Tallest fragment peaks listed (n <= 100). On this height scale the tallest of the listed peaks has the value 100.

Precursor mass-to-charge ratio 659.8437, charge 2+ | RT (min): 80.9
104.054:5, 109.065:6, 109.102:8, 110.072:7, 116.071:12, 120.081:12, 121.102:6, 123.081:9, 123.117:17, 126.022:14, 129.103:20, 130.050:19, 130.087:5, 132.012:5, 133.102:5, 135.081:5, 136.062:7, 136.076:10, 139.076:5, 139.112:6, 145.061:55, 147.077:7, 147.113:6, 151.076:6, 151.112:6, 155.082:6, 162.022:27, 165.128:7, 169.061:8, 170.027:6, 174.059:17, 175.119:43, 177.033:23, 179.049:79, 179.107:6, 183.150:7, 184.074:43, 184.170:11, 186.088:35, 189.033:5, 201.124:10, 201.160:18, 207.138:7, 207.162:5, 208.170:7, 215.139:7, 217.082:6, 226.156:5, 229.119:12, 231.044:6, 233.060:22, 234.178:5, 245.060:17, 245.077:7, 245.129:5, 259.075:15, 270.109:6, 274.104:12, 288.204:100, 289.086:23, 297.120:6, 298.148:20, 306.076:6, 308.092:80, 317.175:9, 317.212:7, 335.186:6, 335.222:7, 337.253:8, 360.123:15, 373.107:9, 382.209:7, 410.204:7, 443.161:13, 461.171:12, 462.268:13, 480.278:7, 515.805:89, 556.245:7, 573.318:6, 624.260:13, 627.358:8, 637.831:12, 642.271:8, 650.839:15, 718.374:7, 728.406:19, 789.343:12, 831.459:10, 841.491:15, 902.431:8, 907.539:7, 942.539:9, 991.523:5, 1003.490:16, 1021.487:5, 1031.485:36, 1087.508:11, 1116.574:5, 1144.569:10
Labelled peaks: 175.119 -> y1 +R, 288.204 -> y2 +I, 515.805 -> y9^2, 573.318 -> y10^2 +D, 174.059 -> b1 +[Acetyl]-M, 289.086 -> b2 +D, 360.123 -> b3 +A, 461.171 -> b4 +T, 1031.485 -> b9, 1144.569 -> b10 +I, 627.358 -> y5-17, 728.406 -> y6-17, 841.491 -> y7-17, 942.539 -> y8-17, 443.161 -> b4-18, 556.245 -> b5-18, 1003.490 -> a9, 1116.574 -> a10, 650.839 -> precursor-18^2, 104.054 -> M immonium
Proposed sequence: [Acetyl]-MDATLTAREIR
Est. probability: 99%
PTMs: acetylation on the N-terminus | Chemical formula: C54H95N17O19S | Calculated mass: 1317.6711 Da | Precursor error: +1.3 ppm | Cleavages seen: 6 of 10

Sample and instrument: Organism(s): Mus musculus. Peptidome map of seven metabolically active mouse tissues (liver, muscle, ileum, brain, pancreas, epididymal and subcutaneous fat) from four diabetes-research mouse groups: leptin receptor-deficient db/db versus db/+ on C57BL/KS, and C57BL/6J on low-fat versus high-fat diet, with 12 animals per group. The data were used to train a machine learning model that ranks candidate bioactive peptides, some of which were then tested for function. The experiment did not involve protease digestion of the sample. Precursor fragmentation: HCD.